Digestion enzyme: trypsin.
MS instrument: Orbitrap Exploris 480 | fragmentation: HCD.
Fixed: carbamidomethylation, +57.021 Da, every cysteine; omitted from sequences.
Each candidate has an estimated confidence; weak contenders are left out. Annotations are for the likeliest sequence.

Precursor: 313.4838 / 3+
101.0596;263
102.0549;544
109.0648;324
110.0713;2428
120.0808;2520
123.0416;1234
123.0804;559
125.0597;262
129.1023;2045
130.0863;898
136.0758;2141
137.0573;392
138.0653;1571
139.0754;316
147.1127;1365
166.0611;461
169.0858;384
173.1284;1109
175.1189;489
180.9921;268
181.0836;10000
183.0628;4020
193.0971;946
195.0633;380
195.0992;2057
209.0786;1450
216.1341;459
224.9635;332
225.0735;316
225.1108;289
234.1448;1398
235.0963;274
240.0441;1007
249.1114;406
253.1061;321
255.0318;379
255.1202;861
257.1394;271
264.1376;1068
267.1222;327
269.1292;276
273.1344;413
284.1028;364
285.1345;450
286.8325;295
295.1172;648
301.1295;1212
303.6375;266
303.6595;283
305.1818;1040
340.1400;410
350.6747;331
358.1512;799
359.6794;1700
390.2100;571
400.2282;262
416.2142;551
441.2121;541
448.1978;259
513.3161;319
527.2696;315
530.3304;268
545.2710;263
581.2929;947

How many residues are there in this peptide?
The peptide is 8 residues long.

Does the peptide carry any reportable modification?
None.

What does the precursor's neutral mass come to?
The value is 937.430 Da, the product of (m/z − 1.00728) and 3.

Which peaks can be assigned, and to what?
y1 +K 147.1127, y2 +S 234.1448, y3 +A 305.1818, y5 +FE 581.2929, y6^2+ +H 359.6794, y7^2+ +Y 441.2121, b3 +GYH 358.1512, y1-H2O 129.1023, y1-NH3 130.0863, y2-H2O 216.1341, y2-NH3^2+ 109.0648, y4-H2O 416.2142, y6-H2O^2+ 350.6747, b3-H2O 340.1400, a2 193.0971, int. YHF 448.1978, immonium E 102.0549, immonium H 110.0713, immonium F 120.0808, immonium Y 136.0758

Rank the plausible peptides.
GYHFEASK, confident, 99%